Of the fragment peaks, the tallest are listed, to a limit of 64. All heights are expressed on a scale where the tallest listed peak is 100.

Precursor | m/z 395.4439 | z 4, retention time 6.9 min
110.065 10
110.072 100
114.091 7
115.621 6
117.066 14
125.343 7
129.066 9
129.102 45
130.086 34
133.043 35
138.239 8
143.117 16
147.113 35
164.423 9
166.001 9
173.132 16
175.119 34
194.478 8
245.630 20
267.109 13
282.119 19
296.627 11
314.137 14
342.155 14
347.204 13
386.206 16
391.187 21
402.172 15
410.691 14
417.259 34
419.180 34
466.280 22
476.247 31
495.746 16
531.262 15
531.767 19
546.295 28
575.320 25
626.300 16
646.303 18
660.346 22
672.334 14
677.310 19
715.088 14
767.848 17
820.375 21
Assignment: SGHHVAGIC(+57.02)NENRK [almost certain]
Mods: carbamidomethylation on C9
Formula: C63H103N25O21S
Calculated mass: 1577.7481 Da
Mass error: -1.0 ppm
Matched intensity: 58%
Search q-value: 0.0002
Precursor neutral mass: 1577.746 Da
Annotation: 110.07 = H immonium, 117.07 = a2, 129.07 = AG internal, 129.10 = y1-H2O, 130.09 = y1-NH3, 133.04 = C(cam) immonium, 147.11 = y1, 282.12 = b3, 391.19 = parent-NH3++++, 402.17 = y6-NH3++, 410.69 = y6++, 417.26 = y3, 419.18 = b4, 495.75 = y8++, 531.26 = y9++, 531.77 = y9++ isotope, 546.30 = y4, 646.30 = b7, 660.35 = y5, 820.38 = y6

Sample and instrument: enzyme=trypsin. Fragmentation was done with HCD.